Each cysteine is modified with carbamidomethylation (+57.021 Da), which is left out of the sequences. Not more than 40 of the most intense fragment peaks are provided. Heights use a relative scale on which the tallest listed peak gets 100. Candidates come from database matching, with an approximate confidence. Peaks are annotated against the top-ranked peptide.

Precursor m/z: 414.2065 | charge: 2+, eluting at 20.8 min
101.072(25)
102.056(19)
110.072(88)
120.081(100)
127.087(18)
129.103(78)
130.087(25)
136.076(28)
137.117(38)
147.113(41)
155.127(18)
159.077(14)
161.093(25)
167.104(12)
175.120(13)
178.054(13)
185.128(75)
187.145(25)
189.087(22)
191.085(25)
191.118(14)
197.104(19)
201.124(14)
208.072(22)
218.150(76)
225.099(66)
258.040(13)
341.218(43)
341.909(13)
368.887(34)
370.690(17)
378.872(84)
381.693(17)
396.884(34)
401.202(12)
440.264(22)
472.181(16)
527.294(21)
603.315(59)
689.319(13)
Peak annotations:
185.13 → y1
341.22 → y3
603.32 → y5
370.69 → y6 2+
225.10 → b2
197.10 → a2
110.07 → Imm-H
120.08 → Imm-F
Peptide matches:
1. SHFDGVR[Label:13C(6)15N(4)], confident, 98%
Matched intensity: 36%
Backbone bonds with an ion: 4 of 6
Source protein: Striatin-3 (STRN3, Q13033)
Residues: 478-484
Measured neutral mass: 826.398 Da
Residues the ladder does not order: F3-D4, G5-V6

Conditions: SILAC-labeled Huh7.5 cells, biotin labeling, streptavidin pull-down of mixed light/heavy lysates, SDS-PAGE and in-gel trypsin digestion; nanoAcquity C18 60 min gradient, Q Exactive DDA top15 HCD. Sample conditions: organism: Homo sapiens; hepatitis C virus; strain: Huh7.5; material: cell lysate streptavidin pull-down; extract: biotinylated proteins, streptavidin enrichment, in-gel trypsin digest. Protein digestion was performed with trypsin. Instrument: Q Exactive; fragmentation: HCD.